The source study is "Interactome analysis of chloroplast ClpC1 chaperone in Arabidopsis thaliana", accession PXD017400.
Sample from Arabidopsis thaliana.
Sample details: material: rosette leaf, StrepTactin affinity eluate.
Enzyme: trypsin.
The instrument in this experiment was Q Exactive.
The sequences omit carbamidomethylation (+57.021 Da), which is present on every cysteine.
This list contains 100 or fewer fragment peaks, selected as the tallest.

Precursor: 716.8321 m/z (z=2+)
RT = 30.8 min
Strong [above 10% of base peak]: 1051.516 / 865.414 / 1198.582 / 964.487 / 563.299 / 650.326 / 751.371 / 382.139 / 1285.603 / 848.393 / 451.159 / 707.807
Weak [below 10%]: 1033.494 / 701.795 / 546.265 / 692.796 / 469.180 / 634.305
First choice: M[Oxidation]SFSVNTSPFSGR
P(correct): 0.99
Mods: oxidation on M1
Molecular formula: C61H93N17O21S
Theoretical neutral mass: 1431.6453 Da
Error: +3.1 ppm
Bond coverage: 8 of 12
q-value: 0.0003
Measured neutral mass: 1431.650 Da
Stretches of unproven order: P9-R13
Fragment assignments: 563.299 = y5, 650.326 = y6, 751.371 = y7, 865.414 = y8, 964.487 = y9, 1051.516 = y10, 1198.582 = y11, 1285.603 = y12, 382.139 = b3, 469.180 = b4, 546.265 = y5-NH3, 848.393 = y8-NH3, 1033.494 = y10-H2O, 634.305 = y12-H2O++, 451.159 = b4-H2O